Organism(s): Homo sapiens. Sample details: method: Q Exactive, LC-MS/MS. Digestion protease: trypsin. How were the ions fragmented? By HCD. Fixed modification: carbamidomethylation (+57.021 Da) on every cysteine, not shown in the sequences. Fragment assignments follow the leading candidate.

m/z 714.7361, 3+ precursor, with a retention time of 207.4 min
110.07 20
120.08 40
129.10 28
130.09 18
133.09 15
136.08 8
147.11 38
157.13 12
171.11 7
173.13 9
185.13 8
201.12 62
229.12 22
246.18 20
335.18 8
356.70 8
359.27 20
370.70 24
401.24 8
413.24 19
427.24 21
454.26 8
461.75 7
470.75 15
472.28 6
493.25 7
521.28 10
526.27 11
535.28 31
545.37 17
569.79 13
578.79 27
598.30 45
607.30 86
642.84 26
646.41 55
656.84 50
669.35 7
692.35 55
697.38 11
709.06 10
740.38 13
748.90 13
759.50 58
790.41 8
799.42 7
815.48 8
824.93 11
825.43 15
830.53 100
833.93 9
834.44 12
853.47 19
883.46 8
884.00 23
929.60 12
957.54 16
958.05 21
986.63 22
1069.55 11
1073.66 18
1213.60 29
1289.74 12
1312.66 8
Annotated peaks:
147.11  y1
246.18  y2
359.27  y3
545.37  y5
646.41  y6
759.50  y7
830.53  y8
929.60  y9
986.63  y10
1073.66  y11
1289.74  y13
815.48  y16(2+)
957.54  y18(2+)
229.12  b2
669.35  b5
335.18  b5(2+)
740.38  b6
370.70  b6(2+)
853.47  b7
427.24  b7(2+)
470.75  b8(2+)
1069.55  b9
535.28  b9(2+)
578.79  b10(2+)
1213.60  b11
607.30  b11(2+)
1312.66  b12
656.84  b12(2+)
692.35  b13(2+)
748.90  b14(2+)
799.42  b15(2+)
129.10  y1-H2O
130.09  y1-NH3
461.75  b8-H2O(2+)
526.27  b9-H2O(2+)
569.79  b10-H2O(2+)
598.30  b11-H2O(2+)
790.41  b15-H2O(2+)
833.93  b16-H2O(2+)
883.46  b17-H2O(2+)
201.12  a2
709.06  precursor-NH3(3+)
157.13  AI-CO internal
171.11  VA internal
185.13  AI internal
401.24  LTSV internal
110.07  immonium H
120.08  immonium F
834.44  b16-H2O(2+) 13C
Leading candidate: N(+0.98)LFHRAISESGVALTSVLVK, confident, 99%
Mods: deamidation on N1; Calculated monoisotopic mass: 2141.1845 Da; Mass error: +0.9 ppm; Measured neutral mass: 2141.186 Da; Order taken from the database: N1-L2, F3-H4, S16-V17